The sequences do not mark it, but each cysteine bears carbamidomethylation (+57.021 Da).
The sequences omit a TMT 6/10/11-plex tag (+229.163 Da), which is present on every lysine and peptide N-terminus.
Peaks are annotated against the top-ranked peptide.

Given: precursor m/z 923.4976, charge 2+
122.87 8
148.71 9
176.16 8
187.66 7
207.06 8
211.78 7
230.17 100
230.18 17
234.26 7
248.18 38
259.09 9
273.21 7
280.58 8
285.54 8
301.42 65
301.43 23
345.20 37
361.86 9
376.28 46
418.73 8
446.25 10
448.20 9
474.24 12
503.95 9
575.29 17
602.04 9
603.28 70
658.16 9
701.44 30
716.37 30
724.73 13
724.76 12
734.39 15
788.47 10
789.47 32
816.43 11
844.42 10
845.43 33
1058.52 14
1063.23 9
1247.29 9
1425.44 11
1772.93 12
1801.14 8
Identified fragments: 376.28 [y1 +K] | 701.44 [y4 +PVE] | 788.47 [y5 +S] | 345.20 [b1 +D] | 474.24 [b2 +E] | 603.28 [b3 +E] | 716.37 [b4 +L] | 844.42 [b5 +Q] | 1058.52 [b7 +VD] | 446.25 [a2] | 575.29 [a3] | 816.43 [a5] | 230.17 [tag ion]
Proposed peptide: DEELQVDSPVEK, probability 99%
Mods: only the fixed ones | Elemental formula: C74[13C]8H134N16[15N]2O29 | Calculated mass: 1844.9773 Da | Precursor mass error: +1.8 ppm | Share of listed intensity explained: 48% | From protein: Arf-GAP with Rho-GAP domain, ANK repeat and PH domain-containing protein 2 (Arap2, Q8BZ05) | Protein positions: 772-783 | Species: Mus musculus

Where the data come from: Sample organism: Mus musculus. Hippocampus extracted with RIPA; insoluble pellet in 8 M urea/2% SDS, in-gel digestion, TMT labeling, basic pH RP-HPLC into 80 fractions, 2.5 h C18 nanoLC gradient, Q Exactive HF data-dependent MS/MS. The sample: run type: fraction series; material: hippocampus; time: 12 months of age; extract: RIPA-insoluble fraction (8 M urea, 2% SDS); tmt mix: wild type and N40K transgenic; fraction: 15. The protease here was trypsin. The instrument in this experiment was Q Exactive HF; ions were fragmented by HCD.